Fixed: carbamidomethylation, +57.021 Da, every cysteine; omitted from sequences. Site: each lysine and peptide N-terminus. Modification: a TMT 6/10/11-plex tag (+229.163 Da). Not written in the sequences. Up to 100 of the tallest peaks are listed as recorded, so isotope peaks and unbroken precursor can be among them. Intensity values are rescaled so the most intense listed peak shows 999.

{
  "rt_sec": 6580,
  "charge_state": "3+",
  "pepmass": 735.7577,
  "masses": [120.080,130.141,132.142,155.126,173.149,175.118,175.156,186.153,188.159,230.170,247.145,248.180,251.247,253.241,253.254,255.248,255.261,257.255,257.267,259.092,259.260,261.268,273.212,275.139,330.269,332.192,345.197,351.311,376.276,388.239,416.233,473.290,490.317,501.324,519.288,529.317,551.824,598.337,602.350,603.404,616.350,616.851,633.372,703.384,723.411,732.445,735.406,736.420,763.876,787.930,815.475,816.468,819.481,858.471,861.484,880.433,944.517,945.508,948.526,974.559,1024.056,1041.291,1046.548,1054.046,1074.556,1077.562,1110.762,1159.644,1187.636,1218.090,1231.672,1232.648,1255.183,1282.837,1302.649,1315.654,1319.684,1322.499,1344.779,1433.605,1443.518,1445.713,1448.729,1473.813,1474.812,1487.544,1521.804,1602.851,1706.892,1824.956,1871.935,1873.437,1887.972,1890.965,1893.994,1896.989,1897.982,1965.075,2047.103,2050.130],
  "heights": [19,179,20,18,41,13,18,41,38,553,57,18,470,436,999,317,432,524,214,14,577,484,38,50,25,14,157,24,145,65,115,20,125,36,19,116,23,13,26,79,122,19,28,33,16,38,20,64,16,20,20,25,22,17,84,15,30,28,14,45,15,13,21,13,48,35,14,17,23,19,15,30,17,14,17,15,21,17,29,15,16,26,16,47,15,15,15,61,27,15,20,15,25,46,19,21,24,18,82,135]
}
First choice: DAISKEEIEEINK
Conf.: confident
Calculated mass: 2204.2509 Da
Error: +0.2 ppm
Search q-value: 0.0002
Protein: RuvB-like helicase (MGAL_10B093938, A0A8B6CPS6)
Location: 423-435
Protein's organism: Mytilus galloprovincialis
Assignments:
m/z 130.141: reporter ion
m/z 230.170: whole tag
m/z 345.197: b1
m/z 376.276: y1
m/z 388.239: a2
m/z 416.233: b2
m/z 473.290: y2-NH3
m/z 490.317: y2
m/z 501.324: a3
m/z 529.317: b3
m/z 551.824: b6++
m/z 598.337: b4-H2O
m/z 603.404: y3
m/z 616.350: b4
m/z 732.445: y4
m/z 858.471: b11++
m/z 861.484: y5
m/z 974.559: y6
m/z 1231.672: b7
m/z 1232.648: y8
m/z 1344.779: b8
m/z 1473.813: b9
m/z 1474.812: b9 13C
m/z 1602.851: b10

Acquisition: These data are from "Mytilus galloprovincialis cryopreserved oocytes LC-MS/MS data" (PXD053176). Organism(s): Mytilus galloprovincialis. The sample: material: oocytes; multiplexed conditions: seawater control, DMSO 1.5 M, ethylene glycol 1.5 M, each cryoprotectant with flash freezing or monitored slow freezing; fraction: 3. Protein digestion was performed with trypsin. The data come from LTQ Orbitrap Elite.